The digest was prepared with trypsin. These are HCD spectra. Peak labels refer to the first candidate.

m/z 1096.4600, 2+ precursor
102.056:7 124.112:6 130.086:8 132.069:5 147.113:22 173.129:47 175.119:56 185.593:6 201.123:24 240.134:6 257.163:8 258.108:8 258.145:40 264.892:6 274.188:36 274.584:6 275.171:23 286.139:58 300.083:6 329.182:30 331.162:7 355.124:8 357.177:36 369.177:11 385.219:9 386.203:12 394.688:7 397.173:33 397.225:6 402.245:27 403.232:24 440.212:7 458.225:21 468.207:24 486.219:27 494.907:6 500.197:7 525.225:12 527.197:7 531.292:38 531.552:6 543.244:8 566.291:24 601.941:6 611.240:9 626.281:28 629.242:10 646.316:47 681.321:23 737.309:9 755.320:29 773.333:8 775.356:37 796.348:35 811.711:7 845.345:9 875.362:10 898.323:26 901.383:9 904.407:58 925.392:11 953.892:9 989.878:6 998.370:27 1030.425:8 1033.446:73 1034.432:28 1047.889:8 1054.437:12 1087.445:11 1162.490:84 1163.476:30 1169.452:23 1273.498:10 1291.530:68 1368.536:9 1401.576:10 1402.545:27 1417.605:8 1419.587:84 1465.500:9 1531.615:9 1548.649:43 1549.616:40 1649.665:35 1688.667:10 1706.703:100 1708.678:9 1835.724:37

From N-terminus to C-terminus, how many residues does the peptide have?
Number of residues: 19.

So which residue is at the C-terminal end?
Residue: arginine (R).

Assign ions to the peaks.
175.119 = y1 | 274.188 = y2 | 402.245 = y3 | 531.292 = y4 | 646.316 = y5 | 775.356 = y6 | 904.407 = y7 | 1033.446 = y8 | 1162.490 = y9 | 1291.530 = y10 | 1419.587 = y11 | 1548.649 = y12 | 1649.665 = y13 | 1706.703 = y14 | 1835.724 = y15 | 953.892 = y16^2 | 286.139 = b3 | 357.177 = b4 | 486.219 = b5 | 543.244 = b6 | 773.333 = b8 | 901.383 = b9 | 1030.425 = b10 | 257.163 = y2-NH3 | 385.219 = y3-NH3 | 1273.498 = y10-H2O | 1401.576 = y11-H2O | 1402.545 = y11-NH3 | 1531.615 = y12-NH3 | 1688.667 = y14-H2O | 845.345 = y14-NH3^2 | 468.207 = b5-H2O | 525.225 = b6-H2O | 626.281 = b7-H2O | 755.320 = b8-H2O | 258.145 = a3 | 329.182 = a4 | 458.225 = a5 | 1087.445 = p-H2O^2 | 258.108 = EQ internal | 102.056 = immonium E

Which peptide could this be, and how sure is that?
N(+0.98)GLAEGTEQEEEEEDEQVR
Reliability: high

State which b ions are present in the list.
b3, b4, b5, b6, b8, b9 and b10.

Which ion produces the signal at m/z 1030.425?
mz=1030.425; ion=b10; description=the first 10 residues (NGLAEGTEQE), charge 1+